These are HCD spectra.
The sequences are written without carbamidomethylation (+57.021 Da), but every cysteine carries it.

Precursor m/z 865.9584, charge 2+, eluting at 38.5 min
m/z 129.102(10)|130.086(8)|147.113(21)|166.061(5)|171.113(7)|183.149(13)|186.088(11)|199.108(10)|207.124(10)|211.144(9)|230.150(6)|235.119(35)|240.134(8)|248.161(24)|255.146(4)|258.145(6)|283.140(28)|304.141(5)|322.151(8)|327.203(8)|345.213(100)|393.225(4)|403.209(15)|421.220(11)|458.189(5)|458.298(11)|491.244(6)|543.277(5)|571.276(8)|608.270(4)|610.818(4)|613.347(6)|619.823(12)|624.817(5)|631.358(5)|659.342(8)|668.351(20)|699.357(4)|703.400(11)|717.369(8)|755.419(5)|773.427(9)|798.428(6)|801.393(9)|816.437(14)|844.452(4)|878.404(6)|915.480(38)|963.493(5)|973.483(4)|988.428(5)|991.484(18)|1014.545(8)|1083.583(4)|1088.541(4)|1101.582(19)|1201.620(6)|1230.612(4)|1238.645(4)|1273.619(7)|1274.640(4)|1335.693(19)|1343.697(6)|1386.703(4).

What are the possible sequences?
[+43.0058]-AAPLPHSVPDSSALPTK
Confidence in the match: firm

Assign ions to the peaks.
129.102 is y1-H2O+ | 130.086 is y1-NH3+ | 147.113 is y1+ | 171.113 is internal-PT-CO | 183.149 is internal-PL-CO | 186.088 is b2+ | 199.108 is internal-PT | 207.124 is internal-PH-CO | 211.144 is internal-PL | 230.150 is y2-H2O+ | 235.119 is internal-PH | 248.161 is y2+ | 255.146 is a3+ | 283.140 is b3+ | 304.141 is internal-PHS-H2O | 322.151 is internal-PHS | 327.203 is y3-H2O+ | 345.213 is y3+ | 421.220 is internal-PHSV | 458.189 is internal-PDSSA | 458.298 is y4+ | 571.276 is internal-PDSSAL | 610.818 is y12-H2O++ | 619.823 is y12++ | 631.358 is internal-PLPHSV | 659.342 is y13-H2O++ | 668.351 is y13++ | 699.357 is b7-H2O+ | 703.400 is y7+ | 717.369 is b7+ | 798.428 is b8-H2O+ | 801.393 is y8-NH3+ | 816.437 is b8+ | 915.480 is y9+ | 1014.545 is y10+ | 1101.582 is y11+ | 1238.645 is y12+ | 1273.619 is b13+ | 1335.693 is y13+ | 1386.703 is b14+

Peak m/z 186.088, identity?
Ion: b2+. m/z: 186.088. Corresponds to the first 2 residues (AA), charge 1+.

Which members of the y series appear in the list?
y1, y2, y3, y4, y7, y9, y10, y11, y12 and y13.

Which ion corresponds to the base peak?
The identity of the m/z 345.213 peak is y3+: the last 3 residues (PTK), charge 1+.

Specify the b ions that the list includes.
b2, b3, b7, b8, b13 and b14.